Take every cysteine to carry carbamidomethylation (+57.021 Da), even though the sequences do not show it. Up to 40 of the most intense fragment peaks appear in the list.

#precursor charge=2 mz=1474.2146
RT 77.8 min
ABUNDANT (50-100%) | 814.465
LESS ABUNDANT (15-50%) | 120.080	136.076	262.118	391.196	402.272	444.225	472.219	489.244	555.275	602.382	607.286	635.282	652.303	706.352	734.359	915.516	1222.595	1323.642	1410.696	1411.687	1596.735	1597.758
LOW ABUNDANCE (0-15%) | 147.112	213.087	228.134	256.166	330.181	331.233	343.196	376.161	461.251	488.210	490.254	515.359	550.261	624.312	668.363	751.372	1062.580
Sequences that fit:
  GGFNLYVTDAAELWSTCFTPDSLAALK - 0.99
Molecular formula: C134H199N31O42S
Precursor error: +1.3 ppm
Bonds covered: 16 of 26
Taxon: Homo sapiens
Observed mass: 2946.415 Da
Fragment matches: {"120.080": "F immonium", "136.076": "Y immonium", "147.112": "y1", "213.087": "internal-PD", "228.134": "internal-NL", "256.166": "internal-LAA", "262.118": "b3", "331.233": "y3", "343.196": "internal-SLAA", "376.161": "b4", "391.196": "internal-NLY", "402.272": "y4", "461.251": "a5", "472.219": "b5-NH3", "489.244": "b5", "515.359": "y5", "555.275": "internal-PDSLAA", "602.382": "y6", "624.312": "a6", "635.282": "b6-NH3", "652.303": "b6", "734.359": "b7-NH3", "751.372": "b7", "814.465": "y8", "915.516": "y9", "1062.580": "y10", "1222.595": "y11", "1323.642": "y12", "1410.696": "y13"}

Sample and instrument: The sample analysed here came from Homo sapiens. Sample conditions: method: Q Exactive, nanoUPLC C18, data-dependent MS/MS. Peptides were generated by digestion with trypsin. The method of fragmentation was HCD.